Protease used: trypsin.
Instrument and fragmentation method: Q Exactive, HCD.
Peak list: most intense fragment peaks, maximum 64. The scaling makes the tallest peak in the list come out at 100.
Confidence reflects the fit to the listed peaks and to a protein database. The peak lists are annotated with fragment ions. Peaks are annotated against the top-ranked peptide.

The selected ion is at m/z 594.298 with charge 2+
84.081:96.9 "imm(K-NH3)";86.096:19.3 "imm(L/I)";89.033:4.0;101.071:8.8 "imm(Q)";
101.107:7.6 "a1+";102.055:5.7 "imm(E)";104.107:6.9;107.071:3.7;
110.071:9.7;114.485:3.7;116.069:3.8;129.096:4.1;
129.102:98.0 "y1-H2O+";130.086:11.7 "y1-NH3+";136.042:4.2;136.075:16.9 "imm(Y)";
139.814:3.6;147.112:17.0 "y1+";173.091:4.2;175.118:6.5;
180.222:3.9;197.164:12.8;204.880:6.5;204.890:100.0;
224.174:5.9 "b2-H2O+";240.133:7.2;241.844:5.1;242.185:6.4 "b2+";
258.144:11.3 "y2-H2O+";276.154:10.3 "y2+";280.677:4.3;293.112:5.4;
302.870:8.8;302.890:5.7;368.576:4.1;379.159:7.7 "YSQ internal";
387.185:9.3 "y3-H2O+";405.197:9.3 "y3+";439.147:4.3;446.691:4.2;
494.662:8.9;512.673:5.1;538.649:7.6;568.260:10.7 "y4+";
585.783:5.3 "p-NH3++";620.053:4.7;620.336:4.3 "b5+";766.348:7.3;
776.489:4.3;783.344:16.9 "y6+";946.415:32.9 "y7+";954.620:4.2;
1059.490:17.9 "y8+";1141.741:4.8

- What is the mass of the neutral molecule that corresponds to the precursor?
  1186.581 Da [(m/z − 1.00728) × 2].

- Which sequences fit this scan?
  1. KLYSQYEEK: 99%

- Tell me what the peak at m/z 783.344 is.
  The annotation at m/z 783.344 is y6+, which stands for the last 6 residues (SQYEEK), charge 1+.

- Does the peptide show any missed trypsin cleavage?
  1 found, after K1.

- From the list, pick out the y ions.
  y1, y2, y3, y4, y6, y7 and y8.